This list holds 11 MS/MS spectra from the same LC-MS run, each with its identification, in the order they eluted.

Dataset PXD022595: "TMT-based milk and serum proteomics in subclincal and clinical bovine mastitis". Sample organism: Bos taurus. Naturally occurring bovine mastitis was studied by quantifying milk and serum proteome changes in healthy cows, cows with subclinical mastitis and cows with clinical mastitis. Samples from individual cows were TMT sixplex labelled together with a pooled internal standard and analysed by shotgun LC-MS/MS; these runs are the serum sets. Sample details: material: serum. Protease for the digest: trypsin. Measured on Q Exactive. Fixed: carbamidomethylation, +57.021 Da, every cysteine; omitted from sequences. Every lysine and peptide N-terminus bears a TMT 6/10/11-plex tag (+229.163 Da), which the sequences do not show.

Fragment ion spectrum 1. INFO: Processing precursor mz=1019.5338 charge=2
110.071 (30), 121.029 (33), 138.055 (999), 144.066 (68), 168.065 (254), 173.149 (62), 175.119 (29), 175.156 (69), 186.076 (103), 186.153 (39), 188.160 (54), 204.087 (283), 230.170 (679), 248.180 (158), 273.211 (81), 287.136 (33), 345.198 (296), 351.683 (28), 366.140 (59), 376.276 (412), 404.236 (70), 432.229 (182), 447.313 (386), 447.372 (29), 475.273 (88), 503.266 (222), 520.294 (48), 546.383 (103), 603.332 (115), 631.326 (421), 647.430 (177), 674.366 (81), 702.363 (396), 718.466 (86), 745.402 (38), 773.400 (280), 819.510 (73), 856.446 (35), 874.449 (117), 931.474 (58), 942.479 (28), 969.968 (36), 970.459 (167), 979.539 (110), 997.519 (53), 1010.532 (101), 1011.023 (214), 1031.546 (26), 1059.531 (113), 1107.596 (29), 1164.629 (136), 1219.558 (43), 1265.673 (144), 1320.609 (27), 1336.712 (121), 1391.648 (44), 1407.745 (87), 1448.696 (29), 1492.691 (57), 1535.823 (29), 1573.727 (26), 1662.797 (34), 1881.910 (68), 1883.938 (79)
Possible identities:
* DSAQAATGQCTATVAK, 99%
Calculated monoisotopic mass: 2037.0566 Da
Source protein: Kininogen-2 (KNG2, P01045)
Position in protein: 97-112
Fragment assignments: cleaved tag at 230.170 | SAQ internal at 287.136 | b1 at 345.198 | y1 at 376.276 | a2 at 404.236 | b2 at 432.229 | y2 at 447.313 | a3 at 475.273 | b3 at 503.266 | y3 at 546.383 | a4 at 603.332 | b4 at 631.326 | y4 at 647.430 | a5 at 674.366 | b5 at 702.363 | y5 at 718.466 | a6 at 745.402 | b6 at 773.400 | y6 at 819.510 | b7 at 874.449 | b8 at 931.474 | y7 at 979.539 | precursor-H2O^2 at 1010.532 | precursor-NH3^2 at 1011.023 | b9 at 1059.531 | y8 at 1107.596 | y9 at 1164.629 | b10 at 1219.558 | y10 at 1265.673 | b11 at 1320.609 | y11 at 1336.712 | b12 at 1391.648 | y12 at 1407.745 | b13 at 1492.691 | b15 at 1662.797

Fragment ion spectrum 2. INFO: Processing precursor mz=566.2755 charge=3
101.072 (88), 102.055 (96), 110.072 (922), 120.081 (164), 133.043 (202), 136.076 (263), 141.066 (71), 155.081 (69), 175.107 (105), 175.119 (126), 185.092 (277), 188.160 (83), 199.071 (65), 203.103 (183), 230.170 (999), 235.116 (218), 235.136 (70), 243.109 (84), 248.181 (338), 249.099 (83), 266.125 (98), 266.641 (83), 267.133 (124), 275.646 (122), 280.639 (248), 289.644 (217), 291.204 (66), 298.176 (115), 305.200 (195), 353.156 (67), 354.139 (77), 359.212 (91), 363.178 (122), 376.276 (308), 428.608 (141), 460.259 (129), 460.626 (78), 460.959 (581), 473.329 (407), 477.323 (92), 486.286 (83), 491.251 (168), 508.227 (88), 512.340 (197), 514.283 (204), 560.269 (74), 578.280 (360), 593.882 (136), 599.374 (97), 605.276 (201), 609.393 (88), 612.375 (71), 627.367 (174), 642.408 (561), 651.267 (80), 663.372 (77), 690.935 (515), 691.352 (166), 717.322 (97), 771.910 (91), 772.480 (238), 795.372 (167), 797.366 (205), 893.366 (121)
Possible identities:
* M(+15.99)NSLLGCAPHQHS, 99%
Calculated monoisotopic mass: 1695.8024 Da
Source protein: Hemopexin (HPX, Q3SZV7)
Position in protein: 447-459
Fragment assignments: imm(Q) at 101.072 | imm(H) at 110.072 | imm(C(cam)) at 133.043 | cleaved tag at 230.170 | y2 at 243.109 | y3-H2O at 353.156 | y3-NH3 at 354.139 | b2 at 491.251 | y4 at 508.227 | b3-CH4SO at 514.283 | y10^2 at 560.269 | b3 at 578.280 | y5 at 605.276 | b4-CH4SO at 627.367 | a4 at 663.372 | b4 at 691.352 | y8 at 893.366

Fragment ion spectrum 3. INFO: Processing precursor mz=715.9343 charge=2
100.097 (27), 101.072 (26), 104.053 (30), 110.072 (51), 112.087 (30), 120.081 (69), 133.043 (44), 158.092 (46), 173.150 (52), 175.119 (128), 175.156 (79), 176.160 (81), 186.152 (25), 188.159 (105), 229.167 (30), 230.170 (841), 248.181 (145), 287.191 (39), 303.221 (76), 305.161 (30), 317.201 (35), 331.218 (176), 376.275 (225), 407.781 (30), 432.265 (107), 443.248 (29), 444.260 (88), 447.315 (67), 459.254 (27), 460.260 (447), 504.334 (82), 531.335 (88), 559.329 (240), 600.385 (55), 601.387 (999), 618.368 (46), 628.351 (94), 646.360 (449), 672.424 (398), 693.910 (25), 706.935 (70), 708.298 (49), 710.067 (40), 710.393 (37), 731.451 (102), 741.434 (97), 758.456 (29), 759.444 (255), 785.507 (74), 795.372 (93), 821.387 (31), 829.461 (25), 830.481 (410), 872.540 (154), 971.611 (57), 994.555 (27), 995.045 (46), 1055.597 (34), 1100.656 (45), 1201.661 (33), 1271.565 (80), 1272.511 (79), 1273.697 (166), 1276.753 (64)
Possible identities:
* TEVSIAPGAK, 99%
Calculated monoisotopic mass: 1429.8546 Da
Source protein: Inter-alpha-trypsin inhibitor heavy chain 2 (ITIH2, A0AAA9RW75)
Position in protein: 240-249
Fragment assignments: cleaved tag at 230.170 | a1 at 303.221 | b1 at 331.218 | y1 at 376.275 | a2 at 432.265 | y2 at 447.315 | b2 at 460.260 | y3 at 504.334 | a3 at 531.335 | b3 at 559.329 | y4 at 601.387 | a4 at 618.368 | b4-H2O at 628.351 | b4 at 646.360 | y5 at 672.424 | precursor-H2O^2 at 706.935 | a5 at 731.451 | b5-H2O at 741.434 | b5 at 759.444 | y6 at 785.507 | b6 at 830.481 | y7 at 872.540 | y8 at 971.611 | b9 at 1055.597 | y9 at 1100.656

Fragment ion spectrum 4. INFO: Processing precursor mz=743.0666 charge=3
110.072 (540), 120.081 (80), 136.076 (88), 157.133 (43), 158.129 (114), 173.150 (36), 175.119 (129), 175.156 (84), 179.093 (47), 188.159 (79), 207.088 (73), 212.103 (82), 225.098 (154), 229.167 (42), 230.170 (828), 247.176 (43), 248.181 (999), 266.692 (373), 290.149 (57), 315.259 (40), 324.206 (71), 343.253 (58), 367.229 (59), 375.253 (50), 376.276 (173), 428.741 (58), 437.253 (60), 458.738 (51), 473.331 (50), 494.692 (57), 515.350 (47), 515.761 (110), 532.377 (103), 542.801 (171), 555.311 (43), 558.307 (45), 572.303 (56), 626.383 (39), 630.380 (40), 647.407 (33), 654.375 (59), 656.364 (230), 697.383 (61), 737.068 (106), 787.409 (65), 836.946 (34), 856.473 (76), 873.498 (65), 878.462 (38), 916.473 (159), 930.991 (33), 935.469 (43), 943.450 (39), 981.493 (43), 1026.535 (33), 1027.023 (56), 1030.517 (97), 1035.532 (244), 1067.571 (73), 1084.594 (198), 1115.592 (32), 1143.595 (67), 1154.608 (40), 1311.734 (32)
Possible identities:
* HSTVFDNLPNPEDRK, 99%
Calculated monoisotopic mass: 2226.1799 Da
Source protein: Serotransferrin (TF, Q29443)
Position in protein: 230-244
Fragment assignments: imm(H) at 110.072 | imm(F) at 120.081 | PN internal at 212.103 | cleaved tag at 230.170 | y2^2 at 266.692 | y3^2 at 324.206 | b1 at 367.229 | y1 at 376.276 | y5-NH3^2 at 428.741 | y5^2 at 437.253 | b6^2 at 458.738 | y2-NH3 at 515.350 | b7^2 at 515.761 | y2 at 532.377 | y7^2 at 542.801 | b3 at 555.311 | b8^2 at 572.303 | a4 at 626.383 | y3-NH3 at 630.380 | y3 at 647.407 | b4 at 654.375 | y9^2 at 656.364 | precursor-H2O^3 at 737.068 | y11^2 at 787.409 | y12^2 at 836.946 | y5-NH3 at 856.473 | y5 at 873.498 | y13-H2O^2 at 878.462 | b6 at 916.473 | y14^2 at 930.991 | b7 at 1030.517 | y7-NH3 at 1067.571 | y7 at 1084.594 | b8 at 1143.595

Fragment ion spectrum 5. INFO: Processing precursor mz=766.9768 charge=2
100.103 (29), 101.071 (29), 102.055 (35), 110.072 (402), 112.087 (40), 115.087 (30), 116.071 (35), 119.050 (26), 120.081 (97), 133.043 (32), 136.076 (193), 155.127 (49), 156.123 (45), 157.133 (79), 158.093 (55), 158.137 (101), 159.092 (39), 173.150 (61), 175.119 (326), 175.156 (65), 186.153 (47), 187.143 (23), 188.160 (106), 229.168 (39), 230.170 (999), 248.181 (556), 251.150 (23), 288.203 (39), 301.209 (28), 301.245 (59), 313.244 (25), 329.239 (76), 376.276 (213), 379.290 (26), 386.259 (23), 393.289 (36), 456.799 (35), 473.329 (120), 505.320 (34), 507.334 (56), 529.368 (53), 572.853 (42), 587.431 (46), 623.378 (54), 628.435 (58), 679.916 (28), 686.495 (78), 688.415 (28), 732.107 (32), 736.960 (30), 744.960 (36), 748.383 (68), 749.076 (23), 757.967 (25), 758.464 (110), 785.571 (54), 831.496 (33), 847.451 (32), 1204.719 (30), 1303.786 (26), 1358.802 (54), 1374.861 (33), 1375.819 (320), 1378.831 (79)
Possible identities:
* VKVPMMTLR, 99%
Calculated monoisotopic mass: 1531.9348 Da
Source protein: Endopin 2C (Q32T06)
Position in protein: 233-241
Fragment assignments: imm(R-NH3) at 112.087 | y1-NH3 at 158.093 | y1 at 175.119 | cleaved tag at 230.170 | y2 at 288.203 | a1 at 301.245 | b1 at 329.239 | b5^2 at 507.334 | b6^2 at 572.853 | b7^2 at 623.378 | b8^2 at 679.916 | b2 at 686.495 | y6 at 748.383 | precursor-H2O^2 at 757.967 | precursor-NH3^2 at 758.464 | b3 at 785.571 | y7 at 847.451 | y8 at 1204.719

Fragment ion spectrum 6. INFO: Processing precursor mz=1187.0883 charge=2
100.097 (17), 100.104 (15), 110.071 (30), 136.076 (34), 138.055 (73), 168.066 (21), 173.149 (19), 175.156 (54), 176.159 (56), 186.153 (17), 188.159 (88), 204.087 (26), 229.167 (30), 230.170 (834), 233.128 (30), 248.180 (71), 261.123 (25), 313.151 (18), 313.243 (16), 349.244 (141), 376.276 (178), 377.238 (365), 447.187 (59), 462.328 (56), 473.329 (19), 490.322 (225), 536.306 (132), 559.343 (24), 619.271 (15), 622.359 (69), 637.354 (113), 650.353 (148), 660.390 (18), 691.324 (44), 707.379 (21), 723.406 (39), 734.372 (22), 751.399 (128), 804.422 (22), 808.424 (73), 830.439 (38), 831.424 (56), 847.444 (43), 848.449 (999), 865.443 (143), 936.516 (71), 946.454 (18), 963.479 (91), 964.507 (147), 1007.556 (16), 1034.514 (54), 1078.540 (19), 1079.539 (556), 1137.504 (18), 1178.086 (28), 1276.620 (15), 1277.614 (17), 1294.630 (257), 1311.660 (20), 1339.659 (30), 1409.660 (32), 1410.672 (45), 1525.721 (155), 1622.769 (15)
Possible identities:
* FLCTGGVDPYADPNTCK, 99%
Calculated monoisotopic mass: 2372.1546 Da
Source protein: Complement factor B (CFB, P81187)
Position in protein: 680-696
Fragment assignments: imm(Y) at 136.076 | cleaved tag at 230.170 | PY-CO internal at 233.128 | PY internal at 261.123 | PNT internal at 313.151 | a1 at 349.244 | y1 at 376.276 | b1 at 377.238 | DPYA internal at 447.187 | a2 at 462.328 | b2 at 490.322 | y2 at 536.306 | a3 at 622.359 | y3 at 637.354 | b3 at 650.353 | a4 at 723.406 | y4-NH3 at 734.372 | b4 at 751.399 | b5 at 808.424 | y5-H2O at 830.439 | y5-NH3 at 831.424 | y5 at 848.449 | b6 at 865.443 | a7 at 936.516 | y6-NH3 at 946.454 | y6 at 963.479 | b7 at 964.507 | y7 at 1034.514 | b8 at 1079.539 | precursor-H2O^2 at 1178.086 | y9-H2O at 1276.620 | y9-NH3 at 1277.614 | y9 at 1294.630 | a10 at 1311.660 | b10 at 1339.659 | y10 at 1409.660 | y10 iso1 at 1410.672 | b12 at 1525.721 | b13 at 1622.769

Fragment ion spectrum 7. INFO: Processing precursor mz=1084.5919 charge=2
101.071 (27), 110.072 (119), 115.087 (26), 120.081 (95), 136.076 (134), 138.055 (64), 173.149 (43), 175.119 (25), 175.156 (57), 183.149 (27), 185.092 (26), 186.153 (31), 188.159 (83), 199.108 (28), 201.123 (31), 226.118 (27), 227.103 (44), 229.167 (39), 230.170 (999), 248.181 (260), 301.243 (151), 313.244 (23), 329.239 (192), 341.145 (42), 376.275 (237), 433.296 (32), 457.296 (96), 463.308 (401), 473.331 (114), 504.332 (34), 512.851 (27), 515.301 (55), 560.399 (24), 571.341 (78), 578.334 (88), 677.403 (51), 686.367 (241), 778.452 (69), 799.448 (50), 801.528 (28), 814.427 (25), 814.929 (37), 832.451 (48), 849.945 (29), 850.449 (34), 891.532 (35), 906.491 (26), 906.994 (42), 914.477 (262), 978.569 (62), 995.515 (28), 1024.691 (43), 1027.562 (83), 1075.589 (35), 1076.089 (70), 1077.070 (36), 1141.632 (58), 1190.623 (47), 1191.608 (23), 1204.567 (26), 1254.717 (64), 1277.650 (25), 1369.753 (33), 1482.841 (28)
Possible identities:
* VQNDIDIYSLTVDSK, 99%
Calculated monoisotopic mass: 2167.1778 Da
Source protein: Inter-alpha-trypsin inhibitor heavy chain H4 (ITIH4, Q3T052)
Position in protein: 30-44
Fragment assignments: imm(Q) at 101.071 | imm(Y) at 136.076 | SL internal at 201.123 | cleaved tag at 230.170 | a1 at 301.243 | b1 at 329.239 | y1 at 376.275 | b2 at 457.296 | y2 at 463.308 | b3 at 571.341 | y3 at 578.334 | y4 at 677.403 | b4 at 686.367 | y5 at 778.452 | b5 at 799.448 | y6 at 891.532 | b6 at 914.477 | y7 at 978.569 | b7 at 1027.562 | precursor-H2O^2 at 1075.589 | precursor-NH3^2 at 1076.089 | y8 at 1141.632 | b8 at 1190.623 | y9 at 1254.717 | b9 at 1277.650 | y10 at 1369.753

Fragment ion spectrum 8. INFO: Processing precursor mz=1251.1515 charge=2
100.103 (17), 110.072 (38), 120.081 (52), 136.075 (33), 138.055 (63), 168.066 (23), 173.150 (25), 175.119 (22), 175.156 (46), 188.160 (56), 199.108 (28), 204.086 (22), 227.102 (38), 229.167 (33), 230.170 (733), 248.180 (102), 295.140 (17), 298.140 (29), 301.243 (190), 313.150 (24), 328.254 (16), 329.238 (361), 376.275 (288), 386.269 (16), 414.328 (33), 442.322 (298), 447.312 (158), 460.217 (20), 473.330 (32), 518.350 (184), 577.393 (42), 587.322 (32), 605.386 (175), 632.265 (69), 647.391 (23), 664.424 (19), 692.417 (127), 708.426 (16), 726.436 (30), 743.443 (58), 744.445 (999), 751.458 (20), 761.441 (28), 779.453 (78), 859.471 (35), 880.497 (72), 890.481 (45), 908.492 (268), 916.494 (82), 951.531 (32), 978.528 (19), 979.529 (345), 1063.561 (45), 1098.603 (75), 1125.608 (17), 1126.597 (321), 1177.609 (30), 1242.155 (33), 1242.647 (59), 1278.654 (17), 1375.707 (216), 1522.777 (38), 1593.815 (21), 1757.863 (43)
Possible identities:
* VLYSSEAFPTNFGDPEAAK, 99%
Calculated monoisotopic mass: 2500.2892 Da
Source protein: Endopin 1b (SERPINA3-3, A0A452DJA9)
Position in protein: 153-171
Fragment assignments: imm(F) at 120.081 | imm(Y) at 136.075 | PT internal at 199.108 | PE internal at 227.102 | cleaved tag at 230.170 | PTN-H2O internal at 295.140 | PEA internal at 298.140 | a1 at 301.243 | PTN internal at 313.150 | b1 at 329.238 | y1 at 376.275 | a2 at 414.328 | b2 at 442.322 | y2 at 447.312 | FPTN internal at 460.217 | y3 at 518.350 | a3 at 577.393 | b3 at 605.386 | PTNFGD internal at 632.265 | y4 at 647.391 | a4 at 664.424 | b4 at 692.417 | y5-H2O at 726.436 | y5 at 744.445 | a5 at 751.458 | b5-H2O at 761.441 | b5 at 779.453 | y6 at 859.471 | a6 at 880.497 | b6-H2O at 890.481 | b6 at 908.492 | y7 at 916.494 | a7 at 951.531 | b7 at 979.529 | y8 at 1063.561 | a8 at 1098.603 | b8 at 1126.597 | y9 at 1177.609 | precursor-H2O^2 at 1242.155 | precursor-NH3^2 at 1242.647 | y10 at 1278.654 | y11 at 1375.707 | y12 at 1522.777 | y13 at 1593.815 | b14 at 1757.863

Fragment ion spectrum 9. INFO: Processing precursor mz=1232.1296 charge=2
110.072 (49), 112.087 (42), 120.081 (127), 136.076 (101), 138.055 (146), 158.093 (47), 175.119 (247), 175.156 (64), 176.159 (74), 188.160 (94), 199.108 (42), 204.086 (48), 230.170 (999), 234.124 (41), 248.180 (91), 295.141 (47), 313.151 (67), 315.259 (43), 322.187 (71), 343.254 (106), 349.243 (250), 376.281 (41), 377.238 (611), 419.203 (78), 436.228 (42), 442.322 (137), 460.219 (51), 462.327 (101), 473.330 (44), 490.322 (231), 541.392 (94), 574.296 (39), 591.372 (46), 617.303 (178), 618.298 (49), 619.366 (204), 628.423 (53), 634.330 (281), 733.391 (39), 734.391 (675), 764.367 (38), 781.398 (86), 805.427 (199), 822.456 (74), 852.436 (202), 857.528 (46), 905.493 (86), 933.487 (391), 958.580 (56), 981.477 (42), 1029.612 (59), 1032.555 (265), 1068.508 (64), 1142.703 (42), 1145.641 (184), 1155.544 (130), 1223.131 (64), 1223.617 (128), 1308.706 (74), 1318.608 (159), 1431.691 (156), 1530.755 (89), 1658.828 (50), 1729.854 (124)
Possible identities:
* FIEDAQVLYSSEAFPTNFR, 90%
Calculated monoisotopic mass: 2462.2321 Da
Fragment assignments: imm(R-NH3) at 112.087 | imm(F) at 120.081 | imm(Y) at 136.076 | y1-NH3 at 158.093 | y1 at 175.119 | PT internal at 199.108 | cleaved tag at 230.170 | PTN-H2O internal at 295.141 | PTN internal at 313.151 | y2 at 322.187 | a1 at 349.243 | b1 at 377.238 | y3-NH3 at 419.203 | y3 at 436.228 | FPTN internal at 460.219 | a2 at 462.327 | b2 at 490.322 | a3 at 591.372 | y5-NH3 at 617.303 | b3 at 619.366 | y5 at 634.330 | b4 at 734.391 | y6-NH3 at 764.367 | y6 at 781.398 | b5 at 805.427 | y7 at 852.436 | a6 at 905.493 | b6 at 933.487 | y8 at 981.477 | b7 at 1032.555 | y9 at 1068.508 | b8 at 1145.641 | y10 at 1155.544 | precursor-NH3^2 at 1223.617 | b9 at 1308.706 | y11 at 1318.608 | y12 at 1431.691 | y13 at 1530.755 | y14 at 1658.828 | y15 at 1729.854

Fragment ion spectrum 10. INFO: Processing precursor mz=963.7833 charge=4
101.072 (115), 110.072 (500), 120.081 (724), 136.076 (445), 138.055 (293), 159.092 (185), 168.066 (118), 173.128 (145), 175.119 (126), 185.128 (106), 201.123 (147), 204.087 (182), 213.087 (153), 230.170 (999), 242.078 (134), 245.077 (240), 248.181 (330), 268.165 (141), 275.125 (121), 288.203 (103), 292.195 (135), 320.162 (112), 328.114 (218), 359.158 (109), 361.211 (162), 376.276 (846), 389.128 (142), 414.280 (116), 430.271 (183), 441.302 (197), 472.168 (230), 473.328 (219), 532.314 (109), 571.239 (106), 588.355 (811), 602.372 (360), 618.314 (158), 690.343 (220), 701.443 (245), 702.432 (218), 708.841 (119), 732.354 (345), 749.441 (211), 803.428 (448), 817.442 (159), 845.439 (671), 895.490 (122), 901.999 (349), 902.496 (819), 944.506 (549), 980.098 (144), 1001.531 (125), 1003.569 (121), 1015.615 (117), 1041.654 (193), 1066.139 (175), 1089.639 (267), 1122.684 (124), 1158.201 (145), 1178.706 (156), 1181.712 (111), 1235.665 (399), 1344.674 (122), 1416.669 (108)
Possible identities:
* SMQGGLVGSDETVALTAFVVIALHHGLAVFPEK, 85%
* something unlisted, 15%
Calculated monoisotopic mass: 3851.1061 Da
Source protein: Complement component 4A (C4A, A0AAA9S3H4)
Position in protein: 1126-1158
Fragment assignments: imm(Q) at 101.072 | imm(H) at 110.072 | imm(F) at 120.081 | cleaved tag at 230.170 | TAF internal at 320.162 | VGSD internal at 359.158 | y1 at 376.276 | GSDE internal at 389.128 | y3 at 602.372 | b5 at 690.343 | y4 at 749.441 | b6 at 803.428 | b7 at 902.496

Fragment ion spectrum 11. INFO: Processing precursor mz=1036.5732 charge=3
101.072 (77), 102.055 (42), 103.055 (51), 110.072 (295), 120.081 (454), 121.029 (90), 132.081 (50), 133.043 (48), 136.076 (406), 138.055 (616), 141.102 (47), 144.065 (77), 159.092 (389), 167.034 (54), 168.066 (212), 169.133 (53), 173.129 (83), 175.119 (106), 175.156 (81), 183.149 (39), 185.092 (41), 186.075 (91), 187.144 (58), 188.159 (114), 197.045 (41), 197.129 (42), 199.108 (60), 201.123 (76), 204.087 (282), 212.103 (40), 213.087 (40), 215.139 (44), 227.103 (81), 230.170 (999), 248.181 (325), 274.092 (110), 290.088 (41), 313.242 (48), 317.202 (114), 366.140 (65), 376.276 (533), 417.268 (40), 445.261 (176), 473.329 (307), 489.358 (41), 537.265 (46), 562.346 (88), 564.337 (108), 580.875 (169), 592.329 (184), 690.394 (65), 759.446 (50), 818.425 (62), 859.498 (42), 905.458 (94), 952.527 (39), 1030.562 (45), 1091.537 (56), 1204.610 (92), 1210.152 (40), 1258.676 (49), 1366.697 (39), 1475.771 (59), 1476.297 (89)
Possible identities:
* SQFPESWLWTVIEDLKQADK, 99%
Calculated monoisotopic mass: 3106.6948 Da
Source protein: Complement C3 (C3, Q2UVX4)
Position in protein: 763-782
Fragment assignments: imm(Q) at 101.072 | imm(E) at 102.055 | imm(F) at 120.081 | imm(W) at 159.092 | cleaved tag at 230.170 | b1 at 317.202 | y1 at 376.276 | a2 at 417.268 | b2 at 445.261 | y3 at 562.346 | a3 at 564.337 | y6^2 at 580.875 | b3 at 592.329 | y4 at 690.394 | y9^2 at 759.446 | b5 at 818.425 | y11^2 at 859.498 | b6 at 905.458 | precursor-H2O^3 at 1030.562 | b7 at 1091.537 | b8 at 1204.610 | y16^2 at 1210.152 | y17^2 at 1258.676 | b19^2 at 1366.697